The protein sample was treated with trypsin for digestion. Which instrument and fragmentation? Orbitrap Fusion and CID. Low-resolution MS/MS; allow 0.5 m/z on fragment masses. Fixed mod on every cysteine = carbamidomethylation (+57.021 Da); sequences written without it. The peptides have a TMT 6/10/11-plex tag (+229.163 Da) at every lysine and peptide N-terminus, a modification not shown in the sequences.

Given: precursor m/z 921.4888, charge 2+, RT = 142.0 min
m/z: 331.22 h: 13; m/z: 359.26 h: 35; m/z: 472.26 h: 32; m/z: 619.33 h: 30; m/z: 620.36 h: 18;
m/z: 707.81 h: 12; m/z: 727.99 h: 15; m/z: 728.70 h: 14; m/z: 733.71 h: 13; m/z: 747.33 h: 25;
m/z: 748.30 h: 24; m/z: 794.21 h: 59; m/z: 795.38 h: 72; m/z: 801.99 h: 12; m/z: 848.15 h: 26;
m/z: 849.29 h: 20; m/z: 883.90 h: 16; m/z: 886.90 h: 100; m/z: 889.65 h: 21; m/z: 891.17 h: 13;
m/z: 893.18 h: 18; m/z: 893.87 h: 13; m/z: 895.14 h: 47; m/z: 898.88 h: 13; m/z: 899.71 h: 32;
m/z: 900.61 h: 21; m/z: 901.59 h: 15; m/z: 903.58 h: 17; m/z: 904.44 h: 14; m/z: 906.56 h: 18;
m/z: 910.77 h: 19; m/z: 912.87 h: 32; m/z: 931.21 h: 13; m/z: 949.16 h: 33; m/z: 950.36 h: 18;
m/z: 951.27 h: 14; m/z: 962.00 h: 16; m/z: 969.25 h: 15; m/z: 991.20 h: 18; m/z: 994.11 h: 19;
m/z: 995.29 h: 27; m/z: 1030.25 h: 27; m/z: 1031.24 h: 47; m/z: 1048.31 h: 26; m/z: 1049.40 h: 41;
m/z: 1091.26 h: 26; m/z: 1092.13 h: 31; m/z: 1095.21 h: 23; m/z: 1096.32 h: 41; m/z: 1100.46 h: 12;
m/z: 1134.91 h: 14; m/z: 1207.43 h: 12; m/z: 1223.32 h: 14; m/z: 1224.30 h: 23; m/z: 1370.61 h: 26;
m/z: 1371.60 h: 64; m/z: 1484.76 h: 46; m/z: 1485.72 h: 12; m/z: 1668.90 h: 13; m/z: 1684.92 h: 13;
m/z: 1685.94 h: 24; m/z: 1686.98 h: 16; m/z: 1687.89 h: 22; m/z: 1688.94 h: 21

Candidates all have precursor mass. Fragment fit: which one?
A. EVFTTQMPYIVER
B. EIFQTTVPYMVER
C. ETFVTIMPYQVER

Candidate B, EIFQTTVPYMVER. The b and y ions that match come to 2 for A, 13 for B and 1 for C.

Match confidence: 0.99
Peak labels: 331.22 a1, 359.26 b1, 472.26 b2, 619.33 b3, 747.33 b4, 794.21 y6, 848.15 b5, 893.18 y7, 912.87 prec-H2O++, 1048.31 b7, 1223.32 y10, 1370.61 y11